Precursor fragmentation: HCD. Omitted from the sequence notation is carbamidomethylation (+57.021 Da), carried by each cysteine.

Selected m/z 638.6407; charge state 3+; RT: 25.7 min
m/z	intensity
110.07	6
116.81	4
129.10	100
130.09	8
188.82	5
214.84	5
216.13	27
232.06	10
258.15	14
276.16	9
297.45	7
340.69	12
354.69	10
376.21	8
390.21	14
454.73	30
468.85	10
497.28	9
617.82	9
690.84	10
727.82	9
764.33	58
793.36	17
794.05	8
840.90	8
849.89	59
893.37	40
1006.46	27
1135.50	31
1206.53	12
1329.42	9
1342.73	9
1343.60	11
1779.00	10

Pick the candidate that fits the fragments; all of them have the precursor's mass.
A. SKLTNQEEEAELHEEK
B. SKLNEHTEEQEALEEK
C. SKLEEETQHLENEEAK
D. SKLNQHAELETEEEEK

D, i.e. SKLNQHAELETEEEEK. Matched b and y fragment ions: 4 for A, 4 for B, 3 for C and 14 for D.

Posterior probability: 0.99
Peak assignments: 276.16 y2 | 764.33 y6 | 893.37 y7 | 1006.46 y8 | 1135.50 y9 | 1206.53 y10 | 1343.60 y11 | 793.36 y13²⁺ | 849.89 y14²⁺ | 216.13 b2 | 354.69 b6²⁺ | 390.21 b7²⁺ | 454.73 b8²⁺ | 690.84 b12²⁺ | 129.10 y1-H2O | 130.09 y1-NH3 | 258.15 y2-H2O | 727.82 y12-NH3²⁺ | 840.90 y14-H2O²⁺ | 617.82 b11-NH3²⁺ | 110.07 immonium H